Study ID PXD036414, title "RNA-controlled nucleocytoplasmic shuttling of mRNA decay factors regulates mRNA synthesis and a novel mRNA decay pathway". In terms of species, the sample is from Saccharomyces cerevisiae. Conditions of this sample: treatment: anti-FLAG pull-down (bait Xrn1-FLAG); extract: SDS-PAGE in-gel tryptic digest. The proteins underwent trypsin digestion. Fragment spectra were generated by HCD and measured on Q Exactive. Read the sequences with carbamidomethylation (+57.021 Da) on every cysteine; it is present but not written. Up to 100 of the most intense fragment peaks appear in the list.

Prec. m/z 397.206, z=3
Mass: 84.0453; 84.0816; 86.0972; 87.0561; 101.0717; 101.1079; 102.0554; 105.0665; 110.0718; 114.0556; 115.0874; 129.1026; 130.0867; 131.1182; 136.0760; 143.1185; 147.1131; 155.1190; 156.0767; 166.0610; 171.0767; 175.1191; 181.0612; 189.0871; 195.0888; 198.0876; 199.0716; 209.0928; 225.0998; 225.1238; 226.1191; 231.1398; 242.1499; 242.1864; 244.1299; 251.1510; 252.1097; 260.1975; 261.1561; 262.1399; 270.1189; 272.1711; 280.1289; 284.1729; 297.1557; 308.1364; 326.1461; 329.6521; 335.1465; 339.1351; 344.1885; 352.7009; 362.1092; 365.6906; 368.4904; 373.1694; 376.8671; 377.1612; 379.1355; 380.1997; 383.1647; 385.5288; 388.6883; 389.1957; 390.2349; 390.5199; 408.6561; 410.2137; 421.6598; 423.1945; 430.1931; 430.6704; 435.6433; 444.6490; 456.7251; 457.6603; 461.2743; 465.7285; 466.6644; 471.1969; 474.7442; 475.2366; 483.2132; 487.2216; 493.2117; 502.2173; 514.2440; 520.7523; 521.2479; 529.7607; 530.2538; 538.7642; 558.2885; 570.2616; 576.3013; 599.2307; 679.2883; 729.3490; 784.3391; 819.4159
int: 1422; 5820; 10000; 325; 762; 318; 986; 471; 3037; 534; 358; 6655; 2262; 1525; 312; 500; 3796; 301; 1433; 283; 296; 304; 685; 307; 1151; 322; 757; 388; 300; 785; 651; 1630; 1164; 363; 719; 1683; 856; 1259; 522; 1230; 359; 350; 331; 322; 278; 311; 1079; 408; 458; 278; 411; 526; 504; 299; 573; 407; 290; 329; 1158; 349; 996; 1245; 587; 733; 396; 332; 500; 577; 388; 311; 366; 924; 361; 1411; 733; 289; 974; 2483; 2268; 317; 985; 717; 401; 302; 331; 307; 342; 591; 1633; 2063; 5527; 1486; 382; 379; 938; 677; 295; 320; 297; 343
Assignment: LQEDKDAKDK
Probability correct: 0.99
Theoretical neutral mass: 1188.5986 Da | From protein: RNA polymerase-associated protein RTF1 (RTF1, P53064) | Residues the ladder does not order: none
Ion assignments: Imm-E-H2O = 84.0453, Imm-K-NH3 = 84.0816, Imm-L/I = 86.0972, Imm-Q = 101.0717, Imm-K = 101.1079, Imm-E = 102.0554, y1-H2O = 129.1026, y1-NH3 = 130.0867, y1 = 147.1131, b2-NH3 = 225.1238, y4²⁺ = 231.1398, b2 = 242.1499, y2-H2O = 244.1299, y2 = 262.1399, y6-NH3²⁺ = 344.1885, y6²⁺ = 352.7009, internal EDK = 373.1694, y3 = 390.2349, y7²⁺ = 410.2137, internal DKDA = 430.1931, y4 = 461.2743, y8-H2O²⁺ = 465.7285, y9-H2O²⁺ = 529.7607, y9-NH3²⁺ = 530.2538, y9²⁺ = 538.7642, y5-H2O = 558.2885, y5 = 576.3013, b6 = 729.3490, y7 = 819.4159